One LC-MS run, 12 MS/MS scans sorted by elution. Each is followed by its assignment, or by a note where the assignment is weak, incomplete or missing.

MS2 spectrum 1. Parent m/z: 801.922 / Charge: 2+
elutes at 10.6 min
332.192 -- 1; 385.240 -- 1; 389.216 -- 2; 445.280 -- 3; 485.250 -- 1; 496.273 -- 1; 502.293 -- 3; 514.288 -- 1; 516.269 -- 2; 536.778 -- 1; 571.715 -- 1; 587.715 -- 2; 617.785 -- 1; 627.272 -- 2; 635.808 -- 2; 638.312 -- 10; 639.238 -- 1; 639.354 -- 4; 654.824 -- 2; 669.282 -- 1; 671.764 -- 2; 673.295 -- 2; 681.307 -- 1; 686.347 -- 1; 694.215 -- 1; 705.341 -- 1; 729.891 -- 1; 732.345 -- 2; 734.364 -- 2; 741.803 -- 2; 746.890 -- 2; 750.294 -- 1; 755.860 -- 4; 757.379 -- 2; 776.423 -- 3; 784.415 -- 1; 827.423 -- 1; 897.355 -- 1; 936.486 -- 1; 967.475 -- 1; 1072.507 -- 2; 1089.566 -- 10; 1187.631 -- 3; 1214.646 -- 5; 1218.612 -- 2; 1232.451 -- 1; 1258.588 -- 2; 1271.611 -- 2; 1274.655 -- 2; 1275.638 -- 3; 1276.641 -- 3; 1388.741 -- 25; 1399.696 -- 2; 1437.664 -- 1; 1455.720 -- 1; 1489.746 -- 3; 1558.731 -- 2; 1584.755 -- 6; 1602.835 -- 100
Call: none found
Precursor neutral mass: 1601.829 Da

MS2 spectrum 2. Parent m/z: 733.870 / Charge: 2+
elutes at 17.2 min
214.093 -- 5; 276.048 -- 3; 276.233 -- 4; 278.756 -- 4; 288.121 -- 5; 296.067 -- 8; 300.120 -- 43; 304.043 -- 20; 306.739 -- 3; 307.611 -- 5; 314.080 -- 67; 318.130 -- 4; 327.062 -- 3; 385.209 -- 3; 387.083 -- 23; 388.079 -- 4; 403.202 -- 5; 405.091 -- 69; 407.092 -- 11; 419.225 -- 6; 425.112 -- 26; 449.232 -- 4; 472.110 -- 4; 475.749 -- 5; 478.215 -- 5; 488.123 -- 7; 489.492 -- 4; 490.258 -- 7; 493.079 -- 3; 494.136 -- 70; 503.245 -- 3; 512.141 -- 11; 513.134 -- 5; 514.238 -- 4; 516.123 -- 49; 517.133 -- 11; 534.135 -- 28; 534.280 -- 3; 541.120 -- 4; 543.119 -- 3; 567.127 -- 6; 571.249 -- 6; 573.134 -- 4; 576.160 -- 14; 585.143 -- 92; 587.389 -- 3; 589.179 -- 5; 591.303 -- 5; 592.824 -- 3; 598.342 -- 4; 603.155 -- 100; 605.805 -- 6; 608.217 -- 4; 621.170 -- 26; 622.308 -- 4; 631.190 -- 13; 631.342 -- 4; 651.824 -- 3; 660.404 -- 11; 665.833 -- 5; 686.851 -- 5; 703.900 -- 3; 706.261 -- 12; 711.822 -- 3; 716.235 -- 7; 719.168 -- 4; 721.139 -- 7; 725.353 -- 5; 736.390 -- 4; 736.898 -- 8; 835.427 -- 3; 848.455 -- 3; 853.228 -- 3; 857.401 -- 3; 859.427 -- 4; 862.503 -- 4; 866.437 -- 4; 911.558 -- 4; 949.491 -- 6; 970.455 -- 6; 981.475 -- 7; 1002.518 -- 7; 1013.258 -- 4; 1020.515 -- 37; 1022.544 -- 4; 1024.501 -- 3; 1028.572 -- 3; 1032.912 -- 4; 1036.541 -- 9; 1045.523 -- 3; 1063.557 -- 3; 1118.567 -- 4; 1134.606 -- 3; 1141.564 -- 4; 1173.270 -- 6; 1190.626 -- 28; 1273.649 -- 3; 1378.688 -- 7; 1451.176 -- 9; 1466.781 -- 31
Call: FEGIAC[Carbamidomethyl]EISK[Carbamidomethyl]QK (long shot, 30%)
Precursor neutral mass: 1465.725 Da
Peak identities: 1020.52 [y8]; 1190.63 [y10]; 660.40 [y5]; 1002.52 [y8-H2O]; 949.49 [y7]; 725.35 [parent-NH3(2+)]; 651.82 [b11-H2O(2+)]

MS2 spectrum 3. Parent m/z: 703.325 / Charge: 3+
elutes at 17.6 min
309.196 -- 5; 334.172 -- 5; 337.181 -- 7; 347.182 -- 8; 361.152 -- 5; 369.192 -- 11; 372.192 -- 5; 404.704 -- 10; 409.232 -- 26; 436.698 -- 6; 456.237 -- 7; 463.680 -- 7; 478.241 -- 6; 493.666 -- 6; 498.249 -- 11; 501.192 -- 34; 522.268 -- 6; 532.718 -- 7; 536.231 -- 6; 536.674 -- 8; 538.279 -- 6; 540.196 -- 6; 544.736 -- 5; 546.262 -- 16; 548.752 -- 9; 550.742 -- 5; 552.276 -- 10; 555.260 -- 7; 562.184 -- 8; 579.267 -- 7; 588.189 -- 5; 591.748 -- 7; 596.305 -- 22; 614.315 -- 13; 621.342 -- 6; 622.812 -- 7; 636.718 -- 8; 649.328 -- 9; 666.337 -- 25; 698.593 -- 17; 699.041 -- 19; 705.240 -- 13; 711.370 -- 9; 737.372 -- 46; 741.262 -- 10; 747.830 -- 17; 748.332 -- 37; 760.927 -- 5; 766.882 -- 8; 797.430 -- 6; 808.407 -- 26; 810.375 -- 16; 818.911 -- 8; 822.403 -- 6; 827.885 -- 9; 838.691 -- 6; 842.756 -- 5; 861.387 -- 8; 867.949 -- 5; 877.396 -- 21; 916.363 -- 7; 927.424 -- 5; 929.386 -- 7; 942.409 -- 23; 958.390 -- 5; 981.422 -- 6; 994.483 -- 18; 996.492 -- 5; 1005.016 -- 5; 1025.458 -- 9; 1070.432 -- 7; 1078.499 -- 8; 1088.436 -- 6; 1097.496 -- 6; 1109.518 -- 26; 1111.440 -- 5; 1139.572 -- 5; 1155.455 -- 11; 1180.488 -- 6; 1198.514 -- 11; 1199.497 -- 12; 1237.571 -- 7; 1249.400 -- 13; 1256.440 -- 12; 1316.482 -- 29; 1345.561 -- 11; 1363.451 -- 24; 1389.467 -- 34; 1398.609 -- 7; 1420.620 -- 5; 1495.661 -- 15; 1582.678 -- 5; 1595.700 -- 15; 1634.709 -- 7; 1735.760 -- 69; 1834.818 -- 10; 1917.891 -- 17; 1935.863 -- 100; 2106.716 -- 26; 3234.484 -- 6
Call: AT[Dehydrated]TVTGTPC[Carbamidomethyl]QDWAAQEPHR (toss-up, 40%) or ATT[Dehydrated]VTGTPC[Carbamidomethyl]QDWAAQEPHR (toss-up, 40%)
The peaks do not settle the modification site.
Precursor neutral mass: 2106.953 Da
Peak identities for the first candidate: 1935.86 [y17-H2O]; 1735.76 [y15-H2O]; 737.37 [y6]; 409.23 [y3]; 808.41 [y7]; 1109.52 [y9]; 666.34 [y5]; 596.31 [b7-H2O]; 877.40 [y15(2+)]; 994.48 [y8]; 747.83 [y12(2+)]; 546.26 [y9-H2O(2+)]; 1595.70 [y13]; 614.32 [b7]; 369.19 [y6(2+)]; 404.70 [y7(2+)]; 1834.82 [y16-H2O]; 711.37 [b8]; 1634.71 [y14-H2O]; 555.26 [y9(2+)]; 456.24 [b5]; 337.18 [b4-H2O]; 1237.57 [y10]; 538.28 [y4]

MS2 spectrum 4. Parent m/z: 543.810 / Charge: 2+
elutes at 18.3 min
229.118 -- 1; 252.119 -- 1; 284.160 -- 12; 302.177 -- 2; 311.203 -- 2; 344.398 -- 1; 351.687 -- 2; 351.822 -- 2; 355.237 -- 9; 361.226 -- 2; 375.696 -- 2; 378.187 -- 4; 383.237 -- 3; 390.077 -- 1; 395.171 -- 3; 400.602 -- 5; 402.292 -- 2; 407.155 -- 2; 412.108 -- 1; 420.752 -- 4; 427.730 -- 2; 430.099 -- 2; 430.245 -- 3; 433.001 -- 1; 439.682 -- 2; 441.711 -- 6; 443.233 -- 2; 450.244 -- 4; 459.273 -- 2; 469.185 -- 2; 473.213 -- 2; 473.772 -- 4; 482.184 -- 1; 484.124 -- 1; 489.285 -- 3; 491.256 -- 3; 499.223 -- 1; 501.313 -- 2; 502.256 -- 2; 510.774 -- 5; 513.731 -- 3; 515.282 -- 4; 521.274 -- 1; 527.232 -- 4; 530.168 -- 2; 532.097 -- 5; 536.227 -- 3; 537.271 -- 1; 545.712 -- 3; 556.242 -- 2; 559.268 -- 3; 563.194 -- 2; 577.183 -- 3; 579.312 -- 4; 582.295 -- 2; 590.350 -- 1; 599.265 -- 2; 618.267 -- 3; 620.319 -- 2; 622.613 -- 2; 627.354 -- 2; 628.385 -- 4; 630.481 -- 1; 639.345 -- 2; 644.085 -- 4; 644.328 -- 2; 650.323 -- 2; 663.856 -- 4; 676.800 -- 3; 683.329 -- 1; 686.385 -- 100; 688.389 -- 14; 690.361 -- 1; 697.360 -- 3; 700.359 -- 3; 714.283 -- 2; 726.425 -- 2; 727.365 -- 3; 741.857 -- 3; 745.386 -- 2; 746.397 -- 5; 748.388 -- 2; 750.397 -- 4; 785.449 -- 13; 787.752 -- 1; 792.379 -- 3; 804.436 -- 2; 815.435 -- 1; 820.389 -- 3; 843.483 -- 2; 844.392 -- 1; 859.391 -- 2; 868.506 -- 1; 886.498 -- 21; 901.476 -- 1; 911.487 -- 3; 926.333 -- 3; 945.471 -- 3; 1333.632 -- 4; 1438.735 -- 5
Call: TVTVPVEVSR (toss-up, 45%)
Precursor neutral mass: 1085.605 Da
Peak identities: 686.39 [y6]; 886.50 [y8]; 785.45 [y7]; 284.16 [b3-H2O]; 302.18 [b3]; 361.23 [y3]; 868.51 [y8-H2O]

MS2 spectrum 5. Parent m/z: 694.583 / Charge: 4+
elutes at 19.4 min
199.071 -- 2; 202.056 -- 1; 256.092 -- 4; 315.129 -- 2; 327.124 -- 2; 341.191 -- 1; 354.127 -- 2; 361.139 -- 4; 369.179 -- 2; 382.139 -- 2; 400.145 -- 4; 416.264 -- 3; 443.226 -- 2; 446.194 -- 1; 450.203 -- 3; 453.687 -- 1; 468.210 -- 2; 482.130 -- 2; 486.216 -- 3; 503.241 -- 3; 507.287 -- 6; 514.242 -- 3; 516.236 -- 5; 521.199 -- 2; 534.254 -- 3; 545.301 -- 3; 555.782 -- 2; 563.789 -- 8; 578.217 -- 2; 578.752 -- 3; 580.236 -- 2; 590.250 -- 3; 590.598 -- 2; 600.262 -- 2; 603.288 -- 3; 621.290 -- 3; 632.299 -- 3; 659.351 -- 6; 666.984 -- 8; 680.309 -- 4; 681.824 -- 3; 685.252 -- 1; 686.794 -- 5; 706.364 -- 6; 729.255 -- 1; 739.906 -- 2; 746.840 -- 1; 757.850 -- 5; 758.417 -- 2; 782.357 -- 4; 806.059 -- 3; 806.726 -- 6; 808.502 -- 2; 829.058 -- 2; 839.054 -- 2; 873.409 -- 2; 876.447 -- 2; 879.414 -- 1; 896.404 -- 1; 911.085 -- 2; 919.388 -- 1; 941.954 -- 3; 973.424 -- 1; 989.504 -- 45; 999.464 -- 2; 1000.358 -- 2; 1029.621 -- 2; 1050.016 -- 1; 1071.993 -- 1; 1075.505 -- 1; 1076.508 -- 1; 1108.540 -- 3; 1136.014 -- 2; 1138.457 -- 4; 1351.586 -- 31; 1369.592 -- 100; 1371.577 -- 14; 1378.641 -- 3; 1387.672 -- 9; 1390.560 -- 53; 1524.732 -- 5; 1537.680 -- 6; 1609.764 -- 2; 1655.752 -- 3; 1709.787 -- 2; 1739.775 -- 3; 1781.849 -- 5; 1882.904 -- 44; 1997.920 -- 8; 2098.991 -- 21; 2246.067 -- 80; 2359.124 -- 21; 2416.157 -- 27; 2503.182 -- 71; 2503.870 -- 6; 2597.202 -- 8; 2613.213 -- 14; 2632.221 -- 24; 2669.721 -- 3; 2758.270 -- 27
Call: GSESGIFTNTKESSSHHP[Oxidation]GIAEFPSR (toss-up, 40%)
Precursor neutral mass: 2774.303 Da
Peak identities: 989.50 [y9]; 1882.90 [y17]; 2613.21 [y24-H2O]; 563.79 [y10(2+)]; 706.36 [y6]; 1524.73 [y14]; 1781.85 [y16]; 400.15 [b5-H2O]; 361.14 [b4]; 256.09 [b3-H2O]; 1108.54 [y10-H2O]; 941.95 [y17(2+)]; 876.45 [y8]; 341.19 [y3-H2O]

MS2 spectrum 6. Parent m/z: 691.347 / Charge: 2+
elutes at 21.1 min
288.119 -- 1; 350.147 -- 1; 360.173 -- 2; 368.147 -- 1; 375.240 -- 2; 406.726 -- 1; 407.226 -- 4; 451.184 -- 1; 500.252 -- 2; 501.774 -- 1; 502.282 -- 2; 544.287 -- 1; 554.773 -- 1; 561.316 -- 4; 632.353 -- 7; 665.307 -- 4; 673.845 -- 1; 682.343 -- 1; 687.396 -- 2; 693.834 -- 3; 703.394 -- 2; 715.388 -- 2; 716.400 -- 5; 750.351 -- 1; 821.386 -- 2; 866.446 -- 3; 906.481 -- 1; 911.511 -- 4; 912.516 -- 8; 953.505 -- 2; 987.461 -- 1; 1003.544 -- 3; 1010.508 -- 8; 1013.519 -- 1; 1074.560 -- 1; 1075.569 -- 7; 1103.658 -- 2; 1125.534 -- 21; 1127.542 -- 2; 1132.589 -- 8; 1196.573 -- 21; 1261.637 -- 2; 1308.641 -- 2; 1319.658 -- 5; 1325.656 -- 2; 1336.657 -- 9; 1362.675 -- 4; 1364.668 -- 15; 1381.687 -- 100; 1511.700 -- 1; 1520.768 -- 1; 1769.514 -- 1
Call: [Carbamidomethyl]-KADGSYAAWLSR (toss-up, 60%) or K[Carbamidomethyl]ADGSYAAWLSR (long shot, 30%)
The peaks do not settle the modification site.
Precursor neutral mass: 1380.679 Da
Peak identities for the first candidate: 1381.69 [parent]; 1125.53 [y10]; 1196.57 [y11]; 1010.51 [y9]; 632.35 [y5]; 561.32 [y4]; 866.45 [y7]; 703.39 [y6]; 375.24 [y3]; 821.39 [b8]; 682.34 [parent-H2O(2+)]; 750.35 [b7]; 544.29 [y4-NH3]

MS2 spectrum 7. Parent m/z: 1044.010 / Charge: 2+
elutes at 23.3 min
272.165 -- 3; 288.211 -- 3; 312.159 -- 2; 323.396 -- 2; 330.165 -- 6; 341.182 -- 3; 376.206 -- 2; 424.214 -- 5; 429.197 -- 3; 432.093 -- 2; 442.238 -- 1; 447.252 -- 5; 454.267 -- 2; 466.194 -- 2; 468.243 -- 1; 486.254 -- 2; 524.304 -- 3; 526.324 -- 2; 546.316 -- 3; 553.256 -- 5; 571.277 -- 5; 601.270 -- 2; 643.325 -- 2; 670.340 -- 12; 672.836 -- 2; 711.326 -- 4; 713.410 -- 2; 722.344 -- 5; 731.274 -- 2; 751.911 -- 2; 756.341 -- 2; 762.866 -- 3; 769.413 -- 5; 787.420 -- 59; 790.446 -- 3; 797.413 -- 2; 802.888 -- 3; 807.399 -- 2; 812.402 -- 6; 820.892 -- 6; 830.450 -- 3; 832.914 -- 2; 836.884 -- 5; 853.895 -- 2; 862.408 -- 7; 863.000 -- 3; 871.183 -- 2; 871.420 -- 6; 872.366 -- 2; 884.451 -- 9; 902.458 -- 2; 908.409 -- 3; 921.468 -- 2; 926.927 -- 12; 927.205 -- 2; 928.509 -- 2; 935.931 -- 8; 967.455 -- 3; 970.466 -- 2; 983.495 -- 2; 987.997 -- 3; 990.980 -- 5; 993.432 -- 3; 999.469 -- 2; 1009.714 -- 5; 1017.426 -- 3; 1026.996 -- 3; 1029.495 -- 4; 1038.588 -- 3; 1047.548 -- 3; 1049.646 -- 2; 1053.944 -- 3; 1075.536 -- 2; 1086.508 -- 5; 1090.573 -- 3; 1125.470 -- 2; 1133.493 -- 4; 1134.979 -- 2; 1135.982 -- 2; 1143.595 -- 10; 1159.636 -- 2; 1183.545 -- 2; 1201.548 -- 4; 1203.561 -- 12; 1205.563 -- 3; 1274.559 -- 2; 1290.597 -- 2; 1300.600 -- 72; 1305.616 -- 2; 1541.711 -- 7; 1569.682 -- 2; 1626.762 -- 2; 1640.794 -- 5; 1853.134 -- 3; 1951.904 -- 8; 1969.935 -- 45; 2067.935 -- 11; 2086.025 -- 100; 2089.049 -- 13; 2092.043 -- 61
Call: VTTVASHTSDSDVPSGVTEVV (near certain, 99%)
PTMs: none | Chemical formula: C87H143N23O36 | Matched intensity: 44% | Precursor neutral mass: 2086.005 Da | Cleavage: one end was not made by the enzyme
Peak identities: 1300.60 [b13]; 787.42 [y8]; 1969.94 [b20]; 926.93 [b19-H2O(2+)]; 1203.56 [y12]; 884.45 [b9]; 935.93 [b19(2+)]; 1951.90 [b20-H2O]; 1541.71 [b16]; 862.41 [b18-H2O(2+)]; 820.89 [b17(2+)]; 871.42 [b18(2+)]; 330.17 [internal VTE]; 769.41 [y8-H2O]; 1086.51 [b11]; 447.25 [y4]; 1640.79 [b17]; 1201.55 [b12]; 341.18 [internal VPSG]; 546.32 [y5]; 454.27 [b5-H2O]; 1290.60 [y13]; 999.47 [b10]; 797.41 [b8]; 1183.55 [b12-H2O]; 601.27 [b12(2+)]; 983.50 [y10-H2O]

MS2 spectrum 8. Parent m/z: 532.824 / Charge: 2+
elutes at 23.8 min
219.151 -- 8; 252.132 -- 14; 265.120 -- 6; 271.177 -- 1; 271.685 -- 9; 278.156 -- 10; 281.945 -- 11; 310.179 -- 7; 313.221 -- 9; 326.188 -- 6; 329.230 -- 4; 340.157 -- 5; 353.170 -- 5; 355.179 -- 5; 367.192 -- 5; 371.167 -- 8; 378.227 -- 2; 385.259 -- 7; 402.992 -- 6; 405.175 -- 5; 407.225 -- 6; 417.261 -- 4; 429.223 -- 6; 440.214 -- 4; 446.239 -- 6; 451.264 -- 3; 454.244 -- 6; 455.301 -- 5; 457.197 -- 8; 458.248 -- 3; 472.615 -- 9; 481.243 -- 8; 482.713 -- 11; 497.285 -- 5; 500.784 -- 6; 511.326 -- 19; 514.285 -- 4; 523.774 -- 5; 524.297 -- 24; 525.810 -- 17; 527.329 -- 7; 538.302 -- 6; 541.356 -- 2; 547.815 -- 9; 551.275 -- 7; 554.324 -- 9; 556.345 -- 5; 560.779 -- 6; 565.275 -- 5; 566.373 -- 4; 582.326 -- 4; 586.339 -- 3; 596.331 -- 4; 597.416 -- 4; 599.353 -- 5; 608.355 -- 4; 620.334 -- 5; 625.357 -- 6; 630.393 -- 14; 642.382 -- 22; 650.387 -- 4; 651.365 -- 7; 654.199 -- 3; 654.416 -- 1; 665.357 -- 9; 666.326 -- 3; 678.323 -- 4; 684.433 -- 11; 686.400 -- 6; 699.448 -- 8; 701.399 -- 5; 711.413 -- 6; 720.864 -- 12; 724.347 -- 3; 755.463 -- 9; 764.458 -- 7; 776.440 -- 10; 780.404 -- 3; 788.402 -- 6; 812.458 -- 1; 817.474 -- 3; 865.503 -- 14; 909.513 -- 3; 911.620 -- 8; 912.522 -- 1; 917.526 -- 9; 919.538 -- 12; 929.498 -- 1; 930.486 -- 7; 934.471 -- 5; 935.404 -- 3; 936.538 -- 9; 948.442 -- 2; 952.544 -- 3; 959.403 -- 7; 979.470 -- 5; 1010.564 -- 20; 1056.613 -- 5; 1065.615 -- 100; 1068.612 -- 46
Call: KATLLDIYK (likely, 75%)
Precursor neutral mass: 1063.633 Da
Peak identities: 642.38 [b6]; 865.50 [y7]; 755.46 [b7]; 936.54 [y8]; 764.46 [y6]; 651.37 [y5]; 310.18 [y2]; 625.36 [b6-NH3]; 326.19 [y5(2+)]

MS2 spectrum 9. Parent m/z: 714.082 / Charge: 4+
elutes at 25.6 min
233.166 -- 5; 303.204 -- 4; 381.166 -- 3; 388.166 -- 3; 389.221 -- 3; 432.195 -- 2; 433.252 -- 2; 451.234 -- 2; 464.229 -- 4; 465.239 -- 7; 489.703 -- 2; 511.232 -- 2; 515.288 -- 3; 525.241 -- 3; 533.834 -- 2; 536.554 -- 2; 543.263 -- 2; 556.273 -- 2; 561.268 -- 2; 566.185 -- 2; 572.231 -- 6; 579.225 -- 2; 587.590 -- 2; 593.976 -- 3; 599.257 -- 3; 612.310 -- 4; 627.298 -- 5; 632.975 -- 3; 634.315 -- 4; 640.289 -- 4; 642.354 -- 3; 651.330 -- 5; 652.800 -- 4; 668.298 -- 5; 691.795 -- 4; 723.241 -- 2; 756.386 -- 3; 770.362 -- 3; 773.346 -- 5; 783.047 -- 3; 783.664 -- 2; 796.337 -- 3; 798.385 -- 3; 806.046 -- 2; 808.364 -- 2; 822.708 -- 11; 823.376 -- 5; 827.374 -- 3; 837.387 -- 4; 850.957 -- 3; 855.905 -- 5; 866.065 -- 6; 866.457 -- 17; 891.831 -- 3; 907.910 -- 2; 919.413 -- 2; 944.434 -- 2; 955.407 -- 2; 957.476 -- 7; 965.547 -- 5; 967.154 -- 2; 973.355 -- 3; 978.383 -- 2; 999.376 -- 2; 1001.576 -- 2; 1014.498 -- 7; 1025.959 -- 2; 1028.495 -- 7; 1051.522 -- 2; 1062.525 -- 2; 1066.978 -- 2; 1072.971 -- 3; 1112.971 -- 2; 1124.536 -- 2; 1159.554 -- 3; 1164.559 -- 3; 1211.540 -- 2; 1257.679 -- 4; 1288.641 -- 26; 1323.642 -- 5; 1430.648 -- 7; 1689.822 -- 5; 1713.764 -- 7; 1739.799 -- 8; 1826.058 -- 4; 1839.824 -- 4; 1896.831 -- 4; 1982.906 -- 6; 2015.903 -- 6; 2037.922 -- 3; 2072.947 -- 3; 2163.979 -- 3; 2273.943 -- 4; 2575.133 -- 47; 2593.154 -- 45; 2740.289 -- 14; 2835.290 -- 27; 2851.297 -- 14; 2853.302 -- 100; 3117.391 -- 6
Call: LFQFHFHWGSTNEHGSEH[Carbamidomethyl]TVDGVK (long shot, 15%) or LFQFHFHWGSTNEHGSE[Carbamidomethyl]HTVDGVK (long shot, 5%) or LFQFHFHWGSTNEHGSEHTVD[Carbamidomethyl]GVK (long shot, 5%)
The peaks do not settle the modification site.
Precursor neutral mass: 2852.299 Da
Peak identities for the first candidate: 2853.30 [parent]; 2575.13 [y22-H2O]; 2593.15 [y22]; 1028.50 [y9]; 957.48 [b7]; 2015.90 [y18-H2O]; 233.17 [a2]; 773.35 [y20(3+)]; 303.20 [y3]; 1896.83 [y17]; 389.22 [b3]; 381.17 [internal HWG]; 827.37 [y15(2+)]; 543.26 [y10(2+)]

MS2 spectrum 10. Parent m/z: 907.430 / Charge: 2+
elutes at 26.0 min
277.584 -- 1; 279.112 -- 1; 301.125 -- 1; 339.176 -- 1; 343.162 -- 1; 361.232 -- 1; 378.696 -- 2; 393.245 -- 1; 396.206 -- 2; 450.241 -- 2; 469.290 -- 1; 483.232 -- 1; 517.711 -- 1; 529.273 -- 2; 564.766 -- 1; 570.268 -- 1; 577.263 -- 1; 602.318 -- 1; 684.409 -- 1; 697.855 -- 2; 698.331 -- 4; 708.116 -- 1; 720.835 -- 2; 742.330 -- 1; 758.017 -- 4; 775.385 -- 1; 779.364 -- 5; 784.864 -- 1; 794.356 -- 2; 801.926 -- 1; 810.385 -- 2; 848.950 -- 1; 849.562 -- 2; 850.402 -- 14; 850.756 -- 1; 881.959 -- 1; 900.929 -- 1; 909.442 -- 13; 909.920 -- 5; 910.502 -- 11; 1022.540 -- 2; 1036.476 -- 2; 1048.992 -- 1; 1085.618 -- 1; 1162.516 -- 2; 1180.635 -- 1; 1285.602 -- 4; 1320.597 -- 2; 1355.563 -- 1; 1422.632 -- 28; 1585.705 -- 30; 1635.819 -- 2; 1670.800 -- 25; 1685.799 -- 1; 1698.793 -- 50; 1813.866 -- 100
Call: FFTREPQDTYHYLP (toss-up, 55%)
Precursor neutral mass: 1812.845 Da
Peak identities: 1813.87 [parent]; 1698.79 [b13]; 1585.71 [b12]; 1422.63 [b11]; 1670.80 [a13]; 1285.60 [b10]; 529.27 [y4]; 1036.48 [y8]; 775.39 [y6-H2O]

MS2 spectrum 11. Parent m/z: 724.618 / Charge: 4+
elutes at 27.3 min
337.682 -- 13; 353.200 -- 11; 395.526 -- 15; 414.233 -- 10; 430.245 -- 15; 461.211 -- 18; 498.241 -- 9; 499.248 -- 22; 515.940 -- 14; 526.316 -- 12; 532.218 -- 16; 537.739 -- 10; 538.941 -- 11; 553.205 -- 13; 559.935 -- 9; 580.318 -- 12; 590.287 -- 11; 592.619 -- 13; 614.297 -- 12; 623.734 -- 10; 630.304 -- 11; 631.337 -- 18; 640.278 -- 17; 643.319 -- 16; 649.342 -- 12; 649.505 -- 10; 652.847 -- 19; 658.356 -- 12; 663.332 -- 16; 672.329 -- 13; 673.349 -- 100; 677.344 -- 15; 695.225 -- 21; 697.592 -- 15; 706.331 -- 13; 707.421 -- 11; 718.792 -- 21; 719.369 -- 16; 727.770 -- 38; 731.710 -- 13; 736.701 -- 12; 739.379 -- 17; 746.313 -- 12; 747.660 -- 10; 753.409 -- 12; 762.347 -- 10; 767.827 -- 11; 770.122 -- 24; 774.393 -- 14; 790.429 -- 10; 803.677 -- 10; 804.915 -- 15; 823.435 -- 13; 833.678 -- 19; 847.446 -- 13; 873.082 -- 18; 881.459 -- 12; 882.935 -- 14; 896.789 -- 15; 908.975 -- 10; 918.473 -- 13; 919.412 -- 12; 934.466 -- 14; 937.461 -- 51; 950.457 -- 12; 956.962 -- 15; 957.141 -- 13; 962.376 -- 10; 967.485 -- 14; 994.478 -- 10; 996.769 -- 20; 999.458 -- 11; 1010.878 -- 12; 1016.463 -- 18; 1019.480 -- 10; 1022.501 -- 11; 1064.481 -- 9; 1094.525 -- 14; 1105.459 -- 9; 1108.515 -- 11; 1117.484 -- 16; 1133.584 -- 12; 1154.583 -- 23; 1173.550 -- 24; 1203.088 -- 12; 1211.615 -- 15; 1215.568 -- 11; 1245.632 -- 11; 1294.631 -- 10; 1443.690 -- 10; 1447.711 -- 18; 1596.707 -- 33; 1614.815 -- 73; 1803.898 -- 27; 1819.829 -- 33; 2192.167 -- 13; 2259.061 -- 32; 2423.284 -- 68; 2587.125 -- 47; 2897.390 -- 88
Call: PITYDNGFLFIHTDKPVYTPDQSVK (very likely, 90%)
PTMs: none | Chemical formula: C135H199N31O40 | Matched intensity: 18% | Precursor neutral mass: 2894.443 Da | Cleavage: one end was not made by the enzyme
Peak identities: 673.35 [y6]; 1614.82 [y14]; 937.46 [y8]; 631.34 [y11(2+)]; 739.38 [y13(2+)]; 774.39 [y7]; 2192.17 [y19]; 1133.58 [y10]; 538.94 [y14(3+)]; 590.29 [b5]

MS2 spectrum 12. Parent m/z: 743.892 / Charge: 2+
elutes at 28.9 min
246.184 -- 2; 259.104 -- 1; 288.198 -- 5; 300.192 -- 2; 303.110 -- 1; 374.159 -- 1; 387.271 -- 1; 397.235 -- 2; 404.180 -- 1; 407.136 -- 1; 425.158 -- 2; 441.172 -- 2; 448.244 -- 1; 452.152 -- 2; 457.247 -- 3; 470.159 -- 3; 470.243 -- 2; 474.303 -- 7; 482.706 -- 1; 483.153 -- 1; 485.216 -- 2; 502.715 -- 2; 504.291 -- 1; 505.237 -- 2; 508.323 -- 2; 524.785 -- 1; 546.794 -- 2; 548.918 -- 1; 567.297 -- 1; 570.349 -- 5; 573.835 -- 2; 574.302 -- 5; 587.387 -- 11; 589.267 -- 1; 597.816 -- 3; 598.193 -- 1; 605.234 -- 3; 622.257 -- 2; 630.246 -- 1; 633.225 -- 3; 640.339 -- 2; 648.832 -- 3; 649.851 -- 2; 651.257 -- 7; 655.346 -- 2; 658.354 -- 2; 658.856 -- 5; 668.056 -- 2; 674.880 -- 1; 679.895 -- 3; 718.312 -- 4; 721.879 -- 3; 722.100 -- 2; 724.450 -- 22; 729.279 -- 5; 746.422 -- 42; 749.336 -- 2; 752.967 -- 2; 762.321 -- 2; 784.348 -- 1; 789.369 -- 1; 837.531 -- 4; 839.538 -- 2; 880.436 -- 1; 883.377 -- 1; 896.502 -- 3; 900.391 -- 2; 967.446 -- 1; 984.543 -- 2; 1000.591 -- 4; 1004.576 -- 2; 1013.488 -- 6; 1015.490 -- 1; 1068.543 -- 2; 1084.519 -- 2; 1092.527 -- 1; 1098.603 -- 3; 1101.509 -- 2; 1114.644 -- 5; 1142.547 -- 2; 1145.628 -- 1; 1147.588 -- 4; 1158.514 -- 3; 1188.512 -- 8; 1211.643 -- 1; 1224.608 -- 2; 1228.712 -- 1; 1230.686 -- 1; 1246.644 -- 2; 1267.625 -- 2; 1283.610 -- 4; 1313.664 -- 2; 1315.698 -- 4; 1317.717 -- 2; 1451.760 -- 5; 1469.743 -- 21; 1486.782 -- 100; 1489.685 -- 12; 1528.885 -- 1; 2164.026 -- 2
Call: GNSNNYLHLSVLR (near certain, 99%)
PTMs: none | Chemical formula: C64H103N21O20 | Matched intensity: 43% | Precursor neutral mass: 1485.769 Da | Cleavage: one end was not made by the enzyme
Peak identities: 1486.78 [parent]; 724.45 [y6]; 587.39 [y5]; 474.30 [y4]; 1013.49 [b9]; 1114.64 [y9]; 288.20 [y2]; 1000.59 [y8]; 837.53 [y7]; 1315.70 [y11]; 633.23 [b6-NH3]; 470.16 [b5-NH3]; 900.39 [b8]; 658.35 [y11(2+)]; 649.85 [y11-NH3(2+)]; 259.10 [b3]; 1211.64 [y10-NH3]; 387.27 [y3]; 883.38 [b8-NH3]

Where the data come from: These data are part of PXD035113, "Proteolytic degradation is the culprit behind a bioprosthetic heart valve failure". The sample material stems from Homo sapiens. Proteolysis was carried out with trypsin. Spectra from maXis.